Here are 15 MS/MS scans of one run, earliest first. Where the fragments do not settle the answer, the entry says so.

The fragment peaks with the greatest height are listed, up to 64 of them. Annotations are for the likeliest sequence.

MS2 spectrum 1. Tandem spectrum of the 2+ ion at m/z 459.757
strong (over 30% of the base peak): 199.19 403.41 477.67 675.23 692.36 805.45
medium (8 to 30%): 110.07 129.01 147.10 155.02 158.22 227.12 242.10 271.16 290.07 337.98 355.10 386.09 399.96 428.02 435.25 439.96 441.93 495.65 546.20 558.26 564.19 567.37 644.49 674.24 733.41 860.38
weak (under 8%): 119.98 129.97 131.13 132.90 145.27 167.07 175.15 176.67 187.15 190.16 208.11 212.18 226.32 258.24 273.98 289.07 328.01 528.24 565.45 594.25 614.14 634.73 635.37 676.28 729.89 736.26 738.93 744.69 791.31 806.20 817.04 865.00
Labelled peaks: 147.10 [y1], 199.19 [a2], 227.12 [b2], 258.24 [y2-17], 355.10 [b3], 403.41 [y6^2], 435.25 [y3], 564.19 [y4], 692.36 [y5], 805.45 [y6]
Peptide call: LLQEC(cam)KK (confident, 99%)
Formula: C39H71N11O12S
Calculated mass: 917.5004 Da
Explained intensity: 36%
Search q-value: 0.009
Observed mass: 917.499 Da
Order taken from the database: C5-K6

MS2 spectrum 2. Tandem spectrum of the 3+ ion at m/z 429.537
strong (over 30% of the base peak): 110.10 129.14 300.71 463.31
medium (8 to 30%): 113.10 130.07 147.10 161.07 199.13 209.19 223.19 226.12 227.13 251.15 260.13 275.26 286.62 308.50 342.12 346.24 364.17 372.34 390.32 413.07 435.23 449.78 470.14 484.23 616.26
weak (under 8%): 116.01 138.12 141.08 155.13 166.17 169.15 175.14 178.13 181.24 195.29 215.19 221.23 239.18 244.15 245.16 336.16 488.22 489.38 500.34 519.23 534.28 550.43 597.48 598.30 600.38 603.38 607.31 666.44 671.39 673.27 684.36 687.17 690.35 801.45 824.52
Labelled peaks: -
Peptide call: not identified
Observed mass: 1285.589 Da

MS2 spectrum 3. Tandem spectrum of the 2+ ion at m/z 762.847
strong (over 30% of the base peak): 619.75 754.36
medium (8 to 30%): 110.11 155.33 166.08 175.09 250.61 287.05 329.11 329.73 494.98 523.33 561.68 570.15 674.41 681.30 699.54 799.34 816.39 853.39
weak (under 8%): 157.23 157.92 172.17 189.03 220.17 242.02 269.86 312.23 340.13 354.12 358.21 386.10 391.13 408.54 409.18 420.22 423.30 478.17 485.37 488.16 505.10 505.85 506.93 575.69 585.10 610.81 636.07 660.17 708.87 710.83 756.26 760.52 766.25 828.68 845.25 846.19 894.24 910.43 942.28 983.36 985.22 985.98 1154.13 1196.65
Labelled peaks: 110.11 [imm H], 172.17 [b2], 175.09 [y1], 287.05 [b3], 312.23 [y3-17], 329.11 [y3], 358.21 [a4], 386.10 [b4], 485.37 [y4], 505.10 [b5-18], 523.33 [b5], 570.15 [y9^2], 619.75 [y10^2], 681.30 [a6], 766.25 [b7], 799.34 [y7-17], 816.39 [y7]
Peptide call: NGDVHWGNC(cam)RPGR (confident, 99%)
Formula: C62H93N25O19S
Calculated mass: 1523.6800 Da
Explained intensity: 42%
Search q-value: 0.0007
Observed mass: 1523.679 Da
Order taken from the database: N1-G2, N8-C9, P11-G12

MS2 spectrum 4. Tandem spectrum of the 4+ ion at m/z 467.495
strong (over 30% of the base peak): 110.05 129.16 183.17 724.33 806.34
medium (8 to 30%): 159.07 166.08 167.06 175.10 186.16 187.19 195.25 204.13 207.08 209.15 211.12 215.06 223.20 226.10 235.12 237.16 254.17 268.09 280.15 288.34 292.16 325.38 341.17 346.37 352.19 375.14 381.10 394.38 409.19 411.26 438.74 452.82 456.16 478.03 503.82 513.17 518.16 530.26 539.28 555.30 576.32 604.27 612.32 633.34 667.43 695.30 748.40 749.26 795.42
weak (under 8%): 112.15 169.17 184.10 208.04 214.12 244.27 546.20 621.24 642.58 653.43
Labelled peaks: -
Peptide call: no reliable match
Observed mass: 1865.951 Da

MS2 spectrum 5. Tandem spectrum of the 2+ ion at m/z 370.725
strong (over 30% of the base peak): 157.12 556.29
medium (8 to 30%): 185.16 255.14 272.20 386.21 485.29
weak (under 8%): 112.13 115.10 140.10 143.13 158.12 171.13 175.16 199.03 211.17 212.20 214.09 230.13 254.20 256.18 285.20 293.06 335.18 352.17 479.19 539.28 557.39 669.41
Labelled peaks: 157.12 [a2 or y1-18], 175.16 [y1], 185.16 [b2], 255.14 [y2-17], 256.18 [b3], 272.20 [y2], 386.21 [y3], 485.29 [y4], 539.28 [y5-17], 556.29 [y5], 557.39 [y5 M+1], 669.41 [y6]
Peptide call: ALAVNPR (probable, 85%); alternatively ALANVPR (unlikely, 10%)
Formula: C32H57N11O9
Calculated mass: 739.4341 Da
Explained intensity: 87%
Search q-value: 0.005
Observed mass: 739.435 Da
Order taken from the database: none

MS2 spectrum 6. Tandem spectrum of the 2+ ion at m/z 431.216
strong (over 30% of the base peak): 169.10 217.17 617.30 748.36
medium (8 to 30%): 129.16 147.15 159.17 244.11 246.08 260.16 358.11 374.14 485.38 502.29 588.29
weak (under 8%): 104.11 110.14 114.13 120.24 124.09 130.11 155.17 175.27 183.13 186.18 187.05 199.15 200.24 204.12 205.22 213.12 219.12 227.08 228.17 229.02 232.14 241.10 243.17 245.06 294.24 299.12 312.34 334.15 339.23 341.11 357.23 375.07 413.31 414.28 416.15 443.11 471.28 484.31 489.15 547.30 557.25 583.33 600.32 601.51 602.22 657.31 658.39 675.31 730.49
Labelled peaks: -
Peptide call: unidentified
Observed mass: 860.417 Da

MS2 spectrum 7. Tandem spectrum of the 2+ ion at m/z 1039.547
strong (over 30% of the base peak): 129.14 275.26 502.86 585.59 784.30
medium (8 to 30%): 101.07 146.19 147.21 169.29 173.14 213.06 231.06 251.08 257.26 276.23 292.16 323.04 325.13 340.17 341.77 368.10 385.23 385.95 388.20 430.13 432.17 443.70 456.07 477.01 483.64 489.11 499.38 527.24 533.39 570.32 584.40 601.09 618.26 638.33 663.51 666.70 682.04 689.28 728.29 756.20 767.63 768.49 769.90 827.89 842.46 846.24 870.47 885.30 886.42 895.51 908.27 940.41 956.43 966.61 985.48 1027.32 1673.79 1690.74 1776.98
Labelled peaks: 129.14 [a1], 275.26 [y2], 368.10 [b3-17], 385.23 [b3], 388.20 [y3], 456.07 [b4], 527.24 [b5], 585.59 [b11^2], 638.33 [b6-17], 728.29 [y6-17], 784.30 [b7], 885.30 [b8], 956.43 [a9], 1673.79 [b15-17], 1690.74 [b15]
Peptide call: RVEAAQETVADYQQTIKK (confident, 99%)
Formula: C89H148N26O31
Calculated mass: 2077.0804 Da
Explained intensity: 36%
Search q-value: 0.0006
Observed mass: 2077.079 Da
Order taken from the database: R1-E3, Q6-E7, V9-D11, Y12-T15

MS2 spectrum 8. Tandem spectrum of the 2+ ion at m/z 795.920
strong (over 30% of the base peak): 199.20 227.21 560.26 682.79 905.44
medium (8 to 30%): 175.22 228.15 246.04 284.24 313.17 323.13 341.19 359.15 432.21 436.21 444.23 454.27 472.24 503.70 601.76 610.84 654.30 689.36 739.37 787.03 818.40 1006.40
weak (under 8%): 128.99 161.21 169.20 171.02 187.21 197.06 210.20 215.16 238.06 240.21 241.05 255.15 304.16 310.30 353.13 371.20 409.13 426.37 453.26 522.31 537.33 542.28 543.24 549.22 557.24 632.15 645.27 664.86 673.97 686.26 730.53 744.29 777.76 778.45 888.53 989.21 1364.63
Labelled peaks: 175.22 [y1], 199.20 [a2], 227.21 [b2], 284.24 [b3], 304.16 [y2], 353.13 [b4-18], 371.20 [b4], 432.21 [y3], 444.23 [a5], 453.26 [y7^2], 454.27 [b5-18], 472.24 [b5], 503.70 [y8^2], 542.28 [y4-18], 543.24 [y4-17], 560.26 [y4], 601.76 [y10-18^2], 610.84 [y10^2], 654.30 [y11^2], 682.79 [y12^2], 686.26 [b7], 689.36 [y5], 739.37 [y13^2], 787.03 [precursor-18^2], 818.40 [y6], 905.44 [y7], 1006.40 [y8], 1364.63 [y12]
Peptide call: LLGSTLTSEEKQER (confident, 99%)
Formula: C66H115N19O26
Calculated mass: 1589.8261 Da
Explained intensity: 73%
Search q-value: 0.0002
Observed mass: 1589.825 Da
Order taken from the database: none

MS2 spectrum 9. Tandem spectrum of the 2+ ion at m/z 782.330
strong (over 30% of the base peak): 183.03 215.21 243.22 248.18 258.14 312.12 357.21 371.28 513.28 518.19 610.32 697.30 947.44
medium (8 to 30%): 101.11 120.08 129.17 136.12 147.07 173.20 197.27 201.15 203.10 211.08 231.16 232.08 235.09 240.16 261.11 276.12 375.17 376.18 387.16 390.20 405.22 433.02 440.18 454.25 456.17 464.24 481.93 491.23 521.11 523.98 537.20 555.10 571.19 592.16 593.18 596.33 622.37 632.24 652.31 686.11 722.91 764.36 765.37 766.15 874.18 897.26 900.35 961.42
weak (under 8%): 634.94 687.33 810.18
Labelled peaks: 129.17 [y1-18], 147.07 [y1], 173.20 [a2], 183.03 [b2-18], 201.15 [b2], 276.12 [y2-18], 312.12 [b3-18], 454.25 [y3], 537.20 [y4-18], 555.10 [y4], 686.11 [y5], 874.18 [y7], 961.42 [y8]
Peptide call: VTELC(cam)SSTMTC(cam)M(ox)K (probable, 90%)
Formula: C60H106N16O24S4
Calculated mass: 1562.6449 Da
Explained intensity: 17%
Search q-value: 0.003
Observed mass: 1562.645 Da
Order taken from the database: V1-T2, E3-C5, S7-T8, C11-M12

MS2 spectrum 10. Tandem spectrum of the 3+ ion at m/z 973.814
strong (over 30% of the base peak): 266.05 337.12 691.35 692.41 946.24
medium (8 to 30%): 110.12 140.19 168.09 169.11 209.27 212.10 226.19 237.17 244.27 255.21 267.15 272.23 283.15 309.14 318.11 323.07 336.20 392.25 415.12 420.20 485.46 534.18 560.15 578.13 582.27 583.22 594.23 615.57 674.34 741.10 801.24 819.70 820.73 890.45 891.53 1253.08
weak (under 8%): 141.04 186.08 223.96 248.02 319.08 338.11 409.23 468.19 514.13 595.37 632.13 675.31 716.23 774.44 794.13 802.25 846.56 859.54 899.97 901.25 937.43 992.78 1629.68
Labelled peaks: 110.12 [imm H], 168.09 [b2-18], 169.11 [b2-17], 186.08 [b2], 255.21 [a3 or y2-17], 266.05 [b3-17], 272.23 [y2], 283.15 [b3], 336.20 [b4-18], 337.12 [b4-17], 468.19 [b5-17], 485.46 [b5], 582.27 [b6-18], 583.22 [b6-17], 594.23 [y5], 595.37 [y5 M+1], 674.34 [y19^3 or y6-17], 691.35 [y6], 692.41 [y6 M+1], 819.70 [y16^2 or y7], 890.45 [y8], 946.24 [y18^2]
Peptide call: QGPAMDGTAAEPRPGAGSLQHAQPPPQPR (probable, 90%)
Formula: C123H195N41O40S
Calculated mass: 2918.4206 Da
Explained intensity: 56%
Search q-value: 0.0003
Observed mass: 2918.420 Da
Order taken from the database: Q1-G2, A4-M5, D6-E11, P12-H21, A22-Q23, P25-Q27, P28-R29

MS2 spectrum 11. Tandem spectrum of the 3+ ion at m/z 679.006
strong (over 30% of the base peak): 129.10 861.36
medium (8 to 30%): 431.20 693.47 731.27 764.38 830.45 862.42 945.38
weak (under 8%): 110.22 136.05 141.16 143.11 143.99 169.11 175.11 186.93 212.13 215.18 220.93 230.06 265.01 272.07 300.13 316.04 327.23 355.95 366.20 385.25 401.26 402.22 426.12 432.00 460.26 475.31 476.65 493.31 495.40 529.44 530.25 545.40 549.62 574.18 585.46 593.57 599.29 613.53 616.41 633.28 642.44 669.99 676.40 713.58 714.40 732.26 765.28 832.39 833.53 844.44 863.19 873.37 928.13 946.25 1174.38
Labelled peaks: 129.10 [a1], 136.05 [imm Y], 175.11 [y1], 272.07 [b2], 385.25 [y3-17], 431.20 [y7^2], 495.40 [y8^2], 530.25 [y4], 599.29 [b5-17], 616.41 [b5], 693.47 [y5], 714.40 [b6-17], 731.27 [b6], 732.26 [b6 M+1], 764.38 [y6], 765.28 [y6 M+1], 830.45 [b7], 844.44 [y7-17], 861.36 [y7], 862.42 [y7 M+1], 945.38 [b8], 946.25 [b8 M+1]
Peptide call: RDC(cam)LADVDTKPAYQNLR (confident, 99%)
Formula: C85H139N27O29S
Calculated mass: 2033.9953 Da
Explained intensity: 75%
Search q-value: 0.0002
Observed mass: 2033.996 Da
Order taken from the database: R1-D2, C3-A5, Q14-L16

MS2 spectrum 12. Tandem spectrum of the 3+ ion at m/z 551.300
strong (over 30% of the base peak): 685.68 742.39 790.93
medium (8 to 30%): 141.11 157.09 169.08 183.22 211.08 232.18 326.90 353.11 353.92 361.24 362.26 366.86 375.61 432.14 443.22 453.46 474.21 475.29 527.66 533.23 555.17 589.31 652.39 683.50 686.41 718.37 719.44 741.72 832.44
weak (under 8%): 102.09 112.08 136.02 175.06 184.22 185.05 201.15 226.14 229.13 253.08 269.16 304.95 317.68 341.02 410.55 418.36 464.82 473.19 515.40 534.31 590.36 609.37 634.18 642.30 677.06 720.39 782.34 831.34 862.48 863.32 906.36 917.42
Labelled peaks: -
Peptide call: no confident match
Observed mass: 1650.878 Da

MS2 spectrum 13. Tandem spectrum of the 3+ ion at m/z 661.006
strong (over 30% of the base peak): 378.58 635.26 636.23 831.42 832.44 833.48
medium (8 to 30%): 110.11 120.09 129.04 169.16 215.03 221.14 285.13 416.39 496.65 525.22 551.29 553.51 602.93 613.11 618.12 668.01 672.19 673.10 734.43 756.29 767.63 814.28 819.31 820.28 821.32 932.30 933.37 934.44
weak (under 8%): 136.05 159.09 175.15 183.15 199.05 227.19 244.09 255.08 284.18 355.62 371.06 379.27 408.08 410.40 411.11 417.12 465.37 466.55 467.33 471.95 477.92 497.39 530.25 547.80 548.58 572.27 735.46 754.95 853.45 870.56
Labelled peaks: -
Peptide call: unassigned
Observed mass: 1979.996 Da

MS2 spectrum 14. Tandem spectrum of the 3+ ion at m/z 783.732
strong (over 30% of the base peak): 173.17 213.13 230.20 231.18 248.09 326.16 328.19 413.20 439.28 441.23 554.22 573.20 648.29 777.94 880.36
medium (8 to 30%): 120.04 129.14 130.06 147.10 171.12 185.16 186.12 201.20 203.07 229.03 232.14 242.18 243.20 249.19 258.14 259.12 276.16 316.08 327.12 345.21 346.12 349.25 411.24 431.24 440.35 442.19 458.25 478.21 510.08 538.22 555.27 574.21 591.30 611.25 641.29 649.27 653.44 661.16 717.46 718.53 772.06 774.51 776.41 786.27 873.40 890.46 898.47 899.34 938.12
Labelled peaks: 120.04 [imm F], 129.14 [y1-18], 147.10 [y1], 248.09 [y2], 258.14 [b2-18], 276.16 [b2], 346.12 [b3-17], 349.25 [y3], 441.23 [y12^3], 458.25 [b4-18], 478.21 [y4], 554.22 [y10^2], 573.20 [b5-18 or y5-18], 591.30 [y5 or b5], 611.25 [y11^2], 648.29 [y6], 649.27 [y6 M+1], 661.16 [y12^2], 717.46 [y13^2], 776.41 [y7], 777.94 [precursor-18^3], 786.27 [b7-17], 873.40 [y8-17], 880.36 [y16^2 or b16^2], 890.46 [y8], 898.47 [b8-18]
Peptide call: QFSIDPDLLVDSENKGLETTK (confident, 99%)
Formula: C102H165N25O38
Calculated mass: 2348.1747 Da
Explained intensity: 47%
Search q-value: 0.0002
Observed mass: 2348.174 Da
Order taken from the database: Q1-F2, S3-L8, S12-E13, G16-L17

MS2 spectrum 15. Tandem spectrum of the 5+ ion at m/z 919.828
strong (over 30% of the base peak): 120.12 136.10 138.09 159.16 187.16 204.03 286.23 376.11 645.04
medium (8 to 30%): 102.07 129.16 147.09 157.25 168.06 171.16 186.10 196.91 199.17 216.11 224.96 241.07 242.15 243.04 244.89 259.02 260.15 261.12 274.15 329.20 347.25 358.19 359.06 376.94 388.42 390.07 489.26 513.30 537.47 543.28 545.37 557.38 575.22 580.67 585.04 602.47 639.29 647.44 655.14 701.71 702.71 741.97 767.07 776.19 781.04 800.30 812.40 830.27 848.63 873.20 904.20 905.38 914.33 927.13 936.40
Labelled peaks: 120.12 [imm F], 136.10 [imm Y], 147.09 [y1], 159.16 [a2], 187.16 [b2], 260.15 [y2], 286.23 [b3], 329.20 [y3-18], 347.25 [y3], 545.37 [b5], 639.29 [y5], 645.04 [y10^2], 767.07 [y12^2], 776.19 [y6]
Peptide call: SVVVC(cam)SQLLDENLKDEYFEEIMEEYEDIRQDHYESLK (probable, 90%)
Formula: C200H304N48O72S2
Calculated mass: 4594.1044 Da
Explained intensity: 35%
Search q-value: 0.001
Observed mass: 4594.104 Da
Order taken from the database: S1-V2, V4-C5, S6-Y25, E26-D27, I28-D31, Y33-E34

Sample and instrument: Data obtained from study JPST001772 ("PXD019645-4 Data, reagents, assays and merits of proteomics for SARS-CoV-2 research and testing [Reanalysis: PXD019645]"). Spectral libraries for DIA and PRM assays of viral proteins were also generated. Digest: trypsin. The peptides were measured on Orbitrap Fusion Lumos. Low-resolution MS/MS; allow 0.5 m/z on fragment masses.